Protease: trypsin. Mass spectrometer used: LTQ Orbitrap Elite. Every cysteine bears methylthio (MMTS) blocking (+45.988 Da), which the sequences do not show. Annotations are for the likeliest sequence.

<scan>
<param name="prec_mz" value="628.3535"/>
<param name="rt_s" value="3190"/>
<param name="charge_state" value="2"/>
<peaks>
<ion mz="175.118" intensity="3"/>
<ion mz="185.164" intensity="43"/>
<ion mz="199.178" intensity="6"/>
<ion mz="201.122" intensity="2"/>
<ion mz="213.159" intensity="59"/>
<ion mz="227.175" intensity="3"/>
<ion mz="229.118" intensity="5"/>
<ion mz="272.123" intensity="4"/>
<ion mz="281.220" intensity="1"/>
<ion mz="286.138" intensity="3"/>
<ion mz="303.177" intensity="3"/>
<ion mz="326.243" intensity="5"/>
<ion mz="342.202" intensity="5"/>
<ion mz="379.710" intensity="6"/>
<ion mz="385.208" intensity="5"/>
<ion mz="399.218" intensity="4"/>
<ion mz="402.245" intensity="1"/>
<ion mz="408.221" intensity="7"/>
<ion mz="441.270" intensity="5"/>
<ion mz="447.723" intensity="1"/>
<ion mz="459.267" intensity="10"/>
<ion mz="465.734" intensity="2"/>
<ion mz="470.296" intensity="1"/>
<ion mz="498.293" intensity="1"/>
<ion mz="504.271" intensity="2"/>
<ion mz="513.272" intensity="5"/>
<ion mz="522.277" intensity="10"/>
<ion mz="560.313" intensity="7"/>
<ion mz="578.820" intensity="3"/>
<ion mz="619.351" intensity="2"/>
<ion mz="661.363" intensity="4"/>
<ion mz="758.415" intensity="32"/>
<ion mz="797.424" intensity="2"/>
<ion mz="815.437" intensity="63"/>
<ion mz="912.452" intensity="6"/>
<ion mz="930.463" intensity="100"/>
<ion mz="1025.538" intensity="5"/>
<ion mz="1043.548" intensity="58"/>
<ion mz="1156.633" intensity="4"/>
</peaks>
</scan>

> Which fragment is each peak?
- 175.118: y(1)
- 303.177: y(2)
- 402.245: y(3)
- 459.267: y(4)
- 560.313: y(5)
- 661.363: y(6)
- 758.415: y(7)
- 379.710: y(7)++
- 815.437: y(8)
- 408.221: y(8)++
- 930.463: y(9)
- 465.734: y(9)++
- 1043.548: y(10)
- 522.277: y(10)++
- 1156.633: y(11)
- 578.820: y(11)++
- 213.159: b(2)
- 326.243: b(3)
- 441.270: b(4)
- 498.293: b(5)
- 797.424: y(8)-H2O
- 399.218: y(8)-H2O++
- 912.452: y(9)-H2O
- 1025.538: y(10)-H2O
- 513.272: y(10)-H2O++
- 185.164: a(2)
- 470.296: a(5)
- 619.351: p-H2O++
- 201.122: int. ID-CO
- 227.175: int. LI
- 229.118: int. ID
- 286.138: int. IDG
- 342.202: int. LID

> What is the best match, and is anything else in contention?
VLIDGPTTGVQR
Probability: 99%